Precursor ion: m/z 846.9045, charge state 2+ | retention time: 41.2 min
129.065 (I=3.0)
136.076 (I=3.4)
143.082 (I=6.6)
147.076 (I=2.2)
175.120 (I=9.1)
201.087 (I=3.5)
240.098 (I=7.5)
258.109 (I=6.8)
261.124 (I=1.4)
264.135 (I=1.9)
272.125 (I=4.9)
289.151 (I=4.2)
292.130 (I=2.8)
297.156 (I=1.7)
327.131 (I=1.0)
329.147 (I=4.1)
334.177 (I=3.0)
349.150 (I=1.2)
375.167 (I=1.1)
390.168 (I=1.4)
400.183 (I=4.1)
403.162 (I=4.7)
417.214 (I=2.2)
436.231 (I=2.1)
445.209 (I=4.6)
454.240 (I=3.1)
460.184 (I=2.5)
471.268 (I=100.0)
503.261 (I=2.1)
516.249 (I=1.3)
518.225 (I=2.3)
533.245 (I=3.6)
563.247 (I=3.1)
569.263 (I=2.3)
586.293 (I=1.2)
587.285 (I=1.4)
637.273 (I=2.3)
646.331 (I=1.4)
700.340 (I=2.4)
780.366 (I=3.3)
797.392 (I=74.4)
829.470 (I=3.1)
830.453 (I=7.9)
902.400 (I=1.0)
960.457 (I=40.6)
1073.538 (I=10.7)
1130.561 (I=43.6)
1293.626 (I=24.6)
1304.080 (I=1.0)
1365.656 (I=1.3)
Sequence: AAEQYGLYPNDPAQR (confidence 0.99)
Formula: C74H109N21O25
Explained intensity: 87%
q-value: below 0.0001
Observed mass: 1691.794 Da
Interpreted peaks: 136.076 -> Imm-Y, 143.082 -> b(2), 175.120 -> y(1), 201.087 -> int. AE, 240.098 -> int. EQ-H2O, 258.109 -> int. EQ, 261.124 -> int. YP, 264.135 -> int. QY-CO, 272.125 -> b(3), 292.130 -> int. QY, 297.156 -> int. PAQ, 327.131 -> int. PND, 329.147 -> int. AEQ, 334.177 -> int. YGL, 349.150 -> int. QYG, 375.167 -> int. YPN, 400.183 -> b(4), 454.240 -> y(4)-NH3, 471.268 -> y(4), 563.247 -> b(5), 586.293 -> y(5), 700.340 -> y(6), 780.366 -> y(7)-NH3, 797.392 -> y(7), 960.457 -> y(8), 1073.538 -> y(9), 1130.561 -> y(10), 1293.626 -> y(11)

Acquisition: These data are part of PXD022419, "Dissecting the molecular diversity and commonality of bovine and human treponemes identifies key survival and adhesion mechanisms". Conditions of this sample: organism: Treponema phagedenis; material: cell pellet. Peptides were generated by digestion with trypsin. Analysis was carried out on Q Exactive.